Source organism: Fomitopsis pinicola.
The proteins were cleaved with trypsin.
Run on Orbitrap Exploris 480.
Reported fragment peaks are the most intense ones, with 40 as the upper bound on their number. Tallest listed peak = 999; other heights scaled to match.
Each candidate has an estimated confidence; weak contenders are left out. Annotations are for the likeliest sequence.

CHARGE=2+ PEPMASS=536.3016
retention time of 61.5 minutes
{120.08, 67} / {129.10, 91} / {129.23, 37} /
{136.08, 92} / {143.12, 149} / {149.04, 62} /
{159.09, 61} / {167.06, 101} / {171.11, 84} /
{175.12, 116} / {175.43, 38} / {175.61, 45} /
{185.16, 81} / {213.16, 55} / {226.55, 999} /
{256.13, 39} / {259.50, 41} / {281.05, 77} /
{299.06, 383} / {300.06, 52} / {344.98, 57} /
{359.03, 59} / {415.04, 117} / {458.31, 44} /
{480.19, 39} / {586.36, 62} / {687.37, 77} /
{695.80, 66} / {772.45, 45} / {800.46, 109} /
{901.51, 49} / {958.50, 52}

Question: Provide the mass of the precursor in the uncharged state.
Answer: M = (m/z − 1.00728) × 2 = 1070.589 Da.

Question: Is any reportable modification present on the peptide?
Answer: No reportable modification.

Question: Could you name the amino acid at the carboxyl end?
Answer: R (arginine).

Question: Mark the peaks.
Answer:
175.12  y1
458.31  y4
586.36  y5
772.45  y6
901.51  y7
958.50  y8
171.11  b2
143.12  a2
159.09  W immonium

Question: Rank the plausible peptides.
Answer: LGEWQVALR
Estimated probability: 0.99
Also possible: none in contention

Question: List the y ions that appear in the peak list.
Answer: y1, y4, y5, y6, y7 and y8.

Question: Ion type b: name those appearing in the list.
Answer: b2.

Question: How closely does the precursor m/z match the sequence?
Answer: Theoretical m/z = 536.3009, thus error = +1.3 ppm.